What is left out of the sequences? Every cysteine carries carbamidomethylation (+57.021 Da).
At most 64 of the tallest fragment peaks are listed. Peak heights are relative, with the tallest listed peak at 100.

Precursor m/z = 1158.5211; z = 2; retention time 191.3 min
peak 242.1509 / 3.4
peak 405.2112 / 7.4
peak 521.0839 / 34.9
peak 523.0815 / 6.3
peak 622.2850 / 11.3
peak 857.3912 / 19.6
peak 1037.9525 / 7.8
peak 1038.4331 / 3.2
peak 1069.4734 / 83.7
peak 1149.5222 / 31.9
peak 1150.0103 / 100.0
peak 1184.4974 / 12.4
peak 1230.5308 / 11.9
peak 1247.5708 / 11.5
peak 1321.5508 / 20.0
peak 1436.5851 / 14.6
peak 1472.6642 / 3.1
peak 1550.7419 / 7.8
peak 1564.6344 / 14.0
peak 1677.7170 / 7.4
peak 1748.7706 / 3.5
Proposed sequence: QLYYALQDHDPDFQEMFR - 0.99
Chemical formula: C105H146N26O32S; Calculated mass: 2315.0317 Da; Error: -1.8 ppm; Observed mass: 2315.028 Da; Order taken from the database: Q1-L2, P11-D12, F13-R18
Peak labels:
1150.01: precursor-NH3(2+)
1069.47: y8
1149.52: precursor-H2O(2+)
1321.55: y10
857.39: y6
1436.59: y11
1564.63: y12
1184.50: y9
1230.53: b10-NH3
1247.57: b10
622.29: b5-NH3
1037.95: y16(2+)
1677.72: y13
405.21: b3
1748.77: y14
242.15: b2

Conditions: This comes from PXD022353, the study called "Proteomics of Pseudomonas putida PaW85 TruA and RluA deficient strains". The biological source of the sample is Pseudomonas putida KT2440. Conditions of this sample: strain: PaW85 (KT2440 isogenic); material: whole cells; genotype: wild type; medium: M9 glucose + casamino acids; time: mid-log phase. The proteins had been digested by trypsin. The instrument in this experiment was LTQ Orbitrap XL.